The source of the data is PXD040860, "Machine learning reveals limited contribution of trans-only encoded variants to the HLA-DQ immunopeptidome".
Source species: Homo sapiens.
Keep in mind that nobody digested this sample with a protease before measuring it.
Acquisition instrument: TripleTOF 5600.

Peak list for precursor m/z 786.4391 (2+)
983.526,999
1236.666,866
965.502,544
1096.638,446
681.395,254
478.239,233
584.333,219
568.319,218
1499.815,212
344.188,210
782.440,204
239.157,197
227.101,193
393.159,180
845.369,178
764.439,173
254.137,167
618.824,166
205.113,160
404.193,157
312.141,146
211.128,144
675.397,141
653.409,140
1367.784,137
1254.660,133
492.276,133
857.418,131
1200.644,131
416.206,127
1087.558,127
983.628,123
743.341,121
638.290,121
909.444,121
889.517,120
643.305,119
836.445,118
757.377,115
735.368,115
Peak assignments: 205.113 y2, 568.319 b6, 681.395 b7, 782.440 b8, 983.526 b10, 1096.638 b11, 1254.660 b13, 1367.784 b14, 764.439 b8-18, 965.502 b10-18, 1236.666 b13-18, 653.409 a7
What it could be:
  LPVGSNLTSNLASLVS, 0.90
Modified residues: none | Elemental formula: C68H118N18O24 | Monoisotopic mass: 1570.8566 Da | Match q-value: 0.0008 | Protein: Reticulophagy regulator 3 (RETREG3, Q86VR2) | Protein positions: 387-402 | Observed mass: 1570.864 Da